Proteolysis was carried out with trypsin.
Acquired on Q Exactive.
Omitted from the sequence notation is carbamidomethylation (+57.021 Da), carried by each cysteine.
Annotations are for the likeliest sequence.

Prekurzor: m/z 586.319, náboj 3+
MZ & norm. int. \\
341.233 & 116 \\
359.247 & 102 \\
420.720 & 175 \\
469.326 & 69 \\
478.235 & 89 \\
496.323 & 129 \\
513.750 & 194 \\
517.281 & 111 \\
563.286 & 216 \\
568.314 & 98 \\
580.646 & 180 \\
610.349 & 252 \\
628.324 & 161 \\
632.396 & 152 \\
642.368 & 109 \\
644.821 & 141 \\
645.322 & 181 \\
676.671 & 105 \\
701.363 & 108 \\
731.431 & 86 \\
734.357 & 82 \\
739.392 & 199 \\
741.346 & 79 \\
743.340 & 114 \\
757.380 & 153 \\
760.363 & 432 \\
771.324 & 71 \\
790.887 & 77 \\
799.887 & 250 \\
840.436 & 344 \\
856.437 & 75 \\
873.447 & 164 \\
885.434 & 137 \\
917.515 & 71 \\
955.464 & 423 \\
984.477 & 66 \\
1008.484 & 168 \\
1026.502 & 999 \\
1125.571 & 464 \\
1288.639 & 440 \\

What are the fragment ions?
341.23 is y3-H2O | 420.72 is y7++ | 478.24 is y8++ | 513.75 is y9++ | 563.29 is y10++ | 580.65 is precursor-NH3+++ | 610.35 is y5 | 644.82 is y11++ | 645.32 is y11++ iso1 | 701.36 is y12++ | 739.39 is y6 | 840.44 is y7 | 917.52 is b8 | 955.46 is y8 | 1008.48 is y9-H2O | 1026.50 is y9 | 1125.57 is y10 | 1288.64 is y11

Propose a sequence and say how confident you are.
KNLLYVADTENHALR
Chance of being right: 0.99

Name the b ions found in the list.
b8.

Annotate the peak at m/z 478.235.
The peak at m/z 478.235 belongs to y8++, i.e. the last 8 residues (DTENHALR), charge 2+.

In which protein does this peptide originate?
Protein SUPPRESSOR OF QUENCHING 1, chloroplastic (SOQ1, Q8VZ10), residues 634 to 648 (not unique: other genes encoding it, 4).

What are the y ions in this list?
y5, y6, y7, y8, y9, y10, y11 and y12.